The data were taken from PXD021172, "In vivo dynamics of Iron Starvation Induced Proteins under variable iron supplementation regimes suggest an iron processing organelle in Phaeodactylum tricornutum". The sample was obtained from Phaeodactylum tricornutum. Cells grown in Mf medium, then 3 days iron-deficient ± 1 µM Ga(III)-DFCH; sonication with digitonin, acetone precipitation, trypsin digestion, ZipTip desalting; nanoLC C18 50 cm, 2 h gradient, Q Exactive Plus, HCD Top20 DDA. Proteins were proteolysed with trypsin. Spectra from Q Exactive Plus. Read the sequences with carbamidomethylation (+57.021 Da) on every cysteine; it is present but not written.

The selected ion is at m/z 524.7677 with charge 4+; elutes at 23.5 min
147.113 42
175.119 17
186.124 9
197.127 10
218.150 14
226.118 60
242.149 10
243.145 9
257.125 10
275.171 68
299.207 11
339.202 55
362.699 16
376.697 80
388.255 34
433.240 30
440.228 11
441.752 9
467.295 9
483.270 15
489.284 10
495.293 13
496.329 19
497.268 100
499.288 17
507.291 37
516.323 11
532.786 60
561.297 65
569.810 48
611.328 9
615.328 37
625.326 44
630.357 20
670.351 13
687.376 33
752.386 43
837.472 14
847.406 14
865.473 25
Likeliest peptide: MREVVHIQAGQCGNQIGAK (prob. 99%)
Modified residues: only the fixed ones; Elemental formula: C86H146N30O27S2; Monoisotopic mass: 2095.0415 Da; Source protein: Beta-tubulin (PTTT1_LOCUS7009, A0A8J9X133); Protein's organism: Phaeodactylum tricornutum
Labelled peaks:
mz,ion
147.113,y1
218.150,y2
242.149,int. IQ
257.125,int. QAG
275.171,y3
376.697,b6^2
388.255,y4
433.240,b7^2
497.268,b8^2
499.288,y5-NH3
532.786,b9^2
561.297,b10^2
615.328,b5
625.326,b11^2
630.357,y6
670.351,y7-NH3
687.376,y7
752.386,b6
837.472,a7
847.406,y8
865.473,b7